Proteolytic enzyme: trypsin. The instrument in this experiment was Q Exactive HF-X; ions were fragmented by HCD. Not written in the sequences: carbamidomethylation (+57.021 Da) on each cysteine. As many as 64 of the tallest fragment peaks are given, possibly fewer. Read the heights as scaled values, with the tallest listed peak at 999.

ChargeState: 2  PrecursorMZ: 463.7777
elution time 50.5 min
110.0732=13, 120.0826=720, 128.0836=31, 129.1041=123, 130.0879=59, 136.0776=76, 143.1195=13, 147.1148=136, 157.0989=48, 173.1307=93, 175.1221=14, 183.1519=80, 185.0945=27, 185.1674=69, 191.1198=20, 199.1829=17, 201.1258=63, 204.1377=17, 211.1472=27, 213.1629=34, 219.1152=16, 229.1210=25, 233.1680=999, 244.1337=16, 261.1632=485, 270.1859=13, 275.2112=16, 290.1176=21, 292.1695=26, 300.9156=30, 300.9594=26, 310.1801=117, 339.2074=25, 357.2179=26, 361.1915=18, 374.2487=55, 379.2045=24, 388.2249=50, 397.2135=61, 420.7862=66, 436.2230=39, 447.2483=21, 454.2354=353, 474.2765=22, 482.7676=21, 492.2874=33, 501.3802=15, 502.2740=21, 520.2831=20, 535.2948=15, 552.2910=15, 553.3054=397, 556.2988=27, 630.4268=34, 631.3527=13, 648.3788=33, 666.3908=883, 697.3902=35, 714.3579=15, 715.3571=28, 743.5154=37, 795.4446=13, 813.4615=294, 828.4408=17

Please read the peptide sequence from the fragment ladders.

The precursor, m/z 463.7777 with charge state 2+, has neutral mass 925.541 Da.

Here is the y series, read from the C-terminus and starting from water plus a proton (19.018):
y1 147.1148: +128.0970 = K
y2 310.1801: +163.0653 = Y
y3 397.2135: +87.0334 = S
y4 454.2354: +57.0219 = G
y5 553.3054: +99.0700 = V
y6 666.3908: +113.0854 = L/I
y7 813.4615: +147.0707 = F
Step from the last y ion to MH+: 113.09 = L/I

b series, N-terminal end first, starting from the mass of a proton (1.007):
b2 261.1632: +260.1559 = a gap that may be F + L/I (this step gives no order)
b3 374.2487: +113.0855 = L/I

With a calculated mass of 925.527 Da, LFLVGSYK is the matched peptide. Note that the steps do not separate L from I.

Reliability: secure
Fragment ions: {"120.0826": "immonium F", "129.1041": "y1-H2O+", "130.0879": "y1-NH3+", "136.0776": "immonium Y", "147.1148": "y1+", "157.0989": "VG internal", "185.1674": "LV-CO internal", "213.1629": "LV internal", "233.1680": "a2+", "244.1337": "VGS internal", "261.1632": "b2+", "270.1859": "LVG internal", "292.1695": "y2-H2O+", "310.1801": "y2+", "357.2179": "LVGS internal", "374.2487": "b3+", "379.2045": "y3-H2O+", "397.2135": "y3+", "436.2230": "y4-H2O+", "454.2354": "y4+", "535.2948": "y5-H2O+", "553.3054": "y5+", "648.3788": "y6-H2O+", "666.3908": "y6+", "795.4446": "y7-H2O+", "813.4615": "y7+"}